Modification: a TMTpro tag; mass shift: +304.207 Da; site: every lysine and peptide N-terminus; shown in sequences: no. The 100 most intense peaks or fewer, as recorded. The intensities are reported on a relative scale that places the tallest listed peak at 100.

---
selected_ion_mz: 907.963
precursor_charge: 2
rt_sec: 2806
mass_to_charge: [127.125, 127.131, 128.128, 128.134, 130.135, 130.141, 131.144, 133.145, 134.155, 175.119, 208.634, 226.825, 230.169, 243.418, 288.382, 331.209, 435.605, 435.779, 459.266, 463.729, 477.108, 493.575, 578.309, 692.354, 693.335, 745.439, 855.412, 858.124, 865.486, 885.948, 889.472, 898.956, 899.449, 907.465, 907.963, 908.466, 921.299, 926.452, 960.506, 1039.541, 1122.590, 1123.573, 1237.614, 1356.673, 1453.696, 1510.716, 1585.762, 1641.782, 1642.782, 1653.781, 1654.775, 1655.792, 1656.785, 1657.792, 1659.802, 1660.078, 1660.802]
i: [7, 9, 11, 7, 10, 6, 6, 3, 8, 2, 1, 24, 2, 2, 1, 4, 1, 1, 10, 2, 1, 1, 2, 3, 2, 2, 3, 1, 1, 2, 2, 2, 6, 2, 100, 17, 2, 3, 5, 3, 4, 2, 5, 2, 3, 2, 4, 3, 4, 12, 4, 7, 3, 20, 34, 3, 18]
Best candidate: GSENYALTTN(deam)QGVR 95%
Mods: deamidation on N10; Calculated mass: 1813.9131 Da; Explained intensity: 59%; Bond coverage: 9 of 13; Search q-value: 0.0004; Measured neutral mass: 1813.911 Da; Order not shown by the fragments: S2-E3, T8-N10, G12-V13
Fragment ions: 127.125 tag reporter, 127.131 tag reporter, 128.128 tag reporter, 128.134 tag reporter, 130.135 tag reporter, 130.141 tag reporter, 131.144 tag reporter, 133.145 tag reporter, 134.155 tag reporter, 175.119 y1, 331.209 y3, 459.266 y4, 578.309 b3, 692.354 b4, 855.412 b5, 889.472 y8, 898.956 precursor-18^2+, 899.449 precursor-17^2+, 907.963 precursor^2+, 908.466 precursor^2+ 13C, 926.452 b6, 960.506 y9, 1039.541 b7, 1123.573 y10, 1237.614 y11, 1356.673 b10, 1453.696 y13

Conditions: Enzyme: trypsin. Instrument for these spectra: Orbitrap Fusion Lumos.